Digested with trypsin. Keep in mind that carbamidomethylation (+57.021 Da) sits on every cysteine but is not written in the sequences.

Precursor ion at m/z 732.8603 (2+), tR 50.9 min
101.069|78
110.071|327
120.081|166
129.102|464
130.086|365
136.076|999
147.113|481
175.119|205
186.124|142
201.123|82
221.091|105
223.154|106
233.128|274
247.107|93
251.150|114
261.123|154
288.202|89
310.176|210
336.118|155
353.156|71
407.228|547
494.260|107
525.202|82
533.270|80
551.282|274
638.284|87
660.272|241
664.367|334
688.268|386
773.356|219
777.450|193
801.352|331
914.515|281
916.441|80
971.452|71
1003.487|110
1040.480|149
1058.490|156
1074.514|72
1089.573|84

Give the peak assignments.
Imm-Y = 136.076, y3 = 407.228, y1 = 147.113, y1-18 = 129.102, b6 = 688.268, y1-17 = 130.086, y6 = 664.367, b7 = 801.352, Imm-H = 110.071, y8 = 914.515, y5 = 551.282, int(PY-28) = 233.128, a6 = 660.272, a7 = 773.356, y2 = 310.176, y7 = 777.450, b10 = 1058.490, b3 = 336.118, int(PY) = 261.123, b10-18 = 1040.480, int(HI) = 251.150, y4 = 494.260, int(HI-28) = 223.154, b2 = 221.091, y5-18 = 533.270, int(SQH) = 353.156, b9 = 971.452

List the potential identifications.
{"YGDSQHIIGSPYK": 0.99}

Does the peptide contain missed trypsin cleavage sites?
None.

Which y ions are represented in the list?
y1, y2, y3, y4, y5, y6, y7 and y8.